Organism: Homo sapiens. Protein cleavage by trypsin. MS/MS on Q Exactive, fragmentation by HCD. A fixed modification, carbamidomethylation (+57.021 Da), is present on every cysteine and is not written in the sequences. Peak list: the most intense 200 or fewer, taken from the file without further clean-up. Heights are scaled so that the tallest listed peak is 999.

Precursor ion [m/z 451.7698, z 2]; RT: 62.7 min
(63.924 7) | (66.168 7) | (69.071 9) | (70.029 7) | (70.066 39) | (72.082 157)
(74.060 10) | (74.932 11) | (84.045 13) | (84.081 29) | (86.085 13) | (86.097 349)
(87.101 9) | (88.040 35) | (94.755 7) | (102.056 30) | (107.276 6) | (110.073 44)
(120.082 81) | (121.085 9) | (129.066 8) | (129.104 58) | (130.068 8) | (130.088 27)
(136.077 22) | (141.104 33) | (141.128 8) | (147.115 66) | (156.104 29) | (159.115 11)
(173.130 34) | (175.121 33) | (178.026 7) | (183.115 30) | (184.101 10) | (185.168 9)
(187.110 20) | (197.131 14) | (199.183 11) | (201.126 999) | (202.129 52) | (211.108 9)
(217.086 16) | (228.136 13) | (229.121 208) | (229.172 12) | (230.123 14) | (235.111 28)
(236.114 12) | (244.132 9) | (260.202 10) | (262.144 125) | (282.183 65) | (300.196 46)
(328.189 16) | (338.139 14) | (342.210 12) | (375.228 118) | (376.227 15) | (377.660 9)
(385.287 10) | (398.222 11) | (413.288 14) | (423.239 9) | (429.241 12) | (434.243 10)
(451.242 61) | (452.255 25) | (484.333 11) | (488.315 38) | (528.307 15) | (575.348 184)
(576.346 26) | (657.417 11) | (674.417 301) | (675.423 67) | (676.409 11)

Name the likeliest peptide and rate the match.
DIVSILDK
Estimated confidence: 0.99

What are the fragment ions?
- a(2), 201.126
- immonium L/I, 86.097
- y(6), 674.417
- b(2), 229.121
- y(5), 575.348
- immonium V, 72.082
- y(2), 262.144
- y(3), 375.228
- y(6) M+1, 675.423
- y(1), 147.115
- y(1)-H2O, 129.104
- a(2) M+1, 202.129
- a(3), 300.196
- y(4), 488.315
- a(1), 88.040
- immonium K-NH3, 84.081
- y(1)-NH3, 130.088
- y(5) M+1, 576.346
- VS internal, 187.110
- b(3), 328.189
- b(5), 528.307
- b(2) M+1, 230.123
- SILD internal, 429.241
- VS-CO internal, 159.115
- immonium L/I M+1, 87.101
- y(2)-H2O, 244.132
- b(2)-H2O, 211.108

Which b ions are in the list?
b2, b3 and b5.

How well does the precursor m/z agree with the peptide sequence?
That is an error of +14.4 ppm, since the calculated m/z is 451.7633.

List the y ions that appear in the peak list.
y1, y2, y3, y4, y5 and y6.

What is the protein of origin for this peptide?
Ephrin type-A receptor 2 (EPHA2, P29317), residues 866 to 873.